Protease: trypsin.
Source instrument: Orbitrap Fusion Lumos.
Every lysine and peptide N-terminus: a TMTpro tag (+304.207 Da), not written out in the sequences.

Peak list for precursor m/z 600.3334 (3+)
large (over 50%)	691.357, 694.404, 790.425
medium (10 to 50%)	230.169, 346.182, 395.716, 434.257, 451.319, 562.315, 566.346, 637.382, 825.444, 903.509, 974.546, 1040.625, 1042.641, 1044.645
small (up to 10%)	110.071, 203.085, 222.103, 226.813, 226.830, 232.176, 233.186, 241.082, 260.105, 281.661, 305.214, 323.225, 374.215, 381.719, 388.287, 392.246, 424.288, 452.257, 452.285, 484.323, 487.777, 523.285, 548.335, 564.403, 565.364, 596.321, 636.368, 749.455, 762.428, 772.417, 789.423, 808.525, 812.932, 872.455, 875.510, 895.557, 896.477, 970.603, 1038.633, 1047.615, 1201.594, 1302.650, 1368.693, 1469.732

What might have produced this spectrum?
1. EQEVLAMGADK, confident

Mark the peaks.
203.085 (int(AM)) | 260.105 (int(AMG)) | 305.214 (cleaved tag) | 434.257 (b1) | 451.319 (y1) | 548.335 (y2-18) | 562.315 (b2) | 566.346 (y2) | 637.382 (y3) | 691.357 (b3) | 694.404 (y4) | 762.428 (a4) | 772.417 (b4-18) | 790.425 (b4) | 825.444 (y5) | 875.510 (a5) | 896.477 (y6) | 903.509 (b5) | 974.546 (b6)